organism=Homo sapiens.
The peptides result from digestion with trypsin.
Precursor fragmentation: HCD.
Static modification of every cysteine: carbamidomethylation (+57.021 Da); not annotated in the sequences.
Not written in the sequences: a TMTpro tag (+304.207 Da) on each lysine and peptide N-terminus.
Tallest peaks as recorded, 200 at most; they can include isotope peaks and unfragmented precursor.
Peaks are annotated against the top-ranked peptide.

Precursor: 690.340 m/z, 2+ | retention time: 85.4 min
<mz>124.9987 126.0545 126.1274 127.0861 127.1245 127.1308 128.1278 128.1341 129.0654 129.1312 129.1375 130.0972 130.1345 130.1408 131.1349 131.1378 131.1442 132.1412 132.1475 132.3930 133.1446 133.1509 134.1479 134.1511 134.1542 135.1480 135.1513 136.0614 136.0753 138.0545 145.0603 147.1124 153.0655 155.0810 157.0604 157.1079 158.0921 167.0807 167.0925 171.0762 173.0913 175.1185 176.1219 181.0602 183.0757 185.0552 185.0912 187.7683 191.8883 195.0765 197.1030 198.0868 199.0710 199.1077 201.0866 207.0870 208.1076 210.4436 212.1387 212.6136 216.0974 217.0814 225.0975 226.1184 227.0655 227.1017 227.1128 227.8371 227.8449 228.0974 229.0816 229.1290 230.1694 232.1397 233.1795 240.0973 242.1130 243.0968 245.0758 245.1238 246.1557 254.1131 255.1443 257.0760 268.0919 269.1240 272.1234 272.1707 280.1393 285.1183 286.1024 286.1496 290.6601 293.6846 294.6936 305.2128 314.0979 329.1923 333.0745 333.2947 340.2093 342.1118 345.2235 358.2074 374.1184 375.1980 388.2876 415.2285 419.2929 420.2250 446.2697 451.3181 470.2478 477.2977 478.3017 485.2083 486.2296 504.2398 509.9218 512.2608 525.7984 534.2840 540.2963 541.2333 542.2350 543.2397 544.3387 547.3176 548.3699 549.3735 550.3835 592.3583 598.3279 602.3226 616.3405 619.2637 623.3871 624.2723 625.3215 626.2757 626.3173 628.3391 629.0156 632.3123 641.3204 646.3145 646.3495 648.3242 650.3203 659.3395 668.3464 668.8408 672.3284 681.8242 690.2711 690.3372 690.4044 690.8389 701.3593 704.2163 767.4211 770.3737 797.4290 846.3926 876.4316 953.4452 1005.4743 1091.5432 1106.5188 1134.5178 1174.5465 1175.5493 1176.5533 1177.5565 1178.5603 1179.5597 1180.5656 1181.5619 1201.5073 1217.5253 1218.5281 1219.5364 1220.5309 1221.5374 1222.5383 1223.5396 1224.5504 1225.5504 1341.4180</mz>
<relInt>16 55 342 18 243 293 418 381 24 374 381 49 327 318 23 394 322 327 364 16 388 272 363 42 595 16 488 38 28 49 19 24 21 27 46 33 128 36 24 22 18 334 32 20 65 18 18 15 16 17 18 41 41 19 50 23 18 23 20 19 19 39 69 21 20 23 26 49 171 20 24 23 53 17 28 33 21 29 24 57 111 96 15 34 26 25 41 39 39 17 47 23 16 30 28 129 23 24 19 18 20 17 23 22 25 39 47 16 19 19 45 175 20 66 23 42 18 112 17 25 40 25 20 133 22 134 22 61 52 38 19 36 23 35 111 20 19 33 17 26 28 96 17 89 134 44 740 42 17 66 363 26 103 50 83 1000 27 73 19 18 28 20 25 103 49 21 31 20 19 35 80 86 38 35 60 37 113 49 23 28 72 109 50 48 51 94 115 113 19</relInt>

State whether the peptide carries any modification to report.
No.

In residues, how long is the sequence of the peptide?
Its length is 9 residues.

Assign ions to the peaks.
126.1274 is tag reporter; 127.1245 is tag reporter; 127.1308 is tag reporter; 128.1278 is tag reporter; 128.1341 is tag reporter; 129.1312 is tag reporter; 129.1375 is tag reporter; 130.1345 is tag reporter; 130.1408 is tag reporter; 131.1349 is tag reporter; 131.1378 is tag reporter; 131.1442 is tag reporter; 132.1412 is tag reporter; 132.1475 is tag reporter; 133.1446 is tag reporter; 133.1509 is tag reporter; 134.1479 is tag reporter; 134.1511 is tag reporter; 134.1542 is tag reporter; 135.1480 is tag reporter; 135.1513 is tag reporter; 157.1079 is y1-H2O; 158.0921 is y1-NH3; 175.1185 is y1; 176.1219 is y1 iso1; 229.1290 is y2-NH3; 246.1557 is y2; 305.2128 is whole tag; 375.1980 is y3; 486.2296 is y4-H2O; 504.2398 is y4; 534.2840 is b2; 619.2637 is y5; 648.3242 is b3; 681.8242 is precursor-NH3++; 690.3372 is precursor++; 690.8389 is precursor++ iso1; 846.3926 is y7; 876.4316 is b5; 1005.4743 is b6; 1106.5188 is a7; 1134.5178 is b7

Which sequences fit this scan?
  NDNIDEEAR - 99%

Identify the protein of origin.
Nuclear autoantigenic sperm protein (NASP, P49321), residues 132 to 140.

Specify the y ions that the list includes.
y1, y2, y3, y4, y5 and y7.

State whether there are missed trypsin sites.
No site was missed.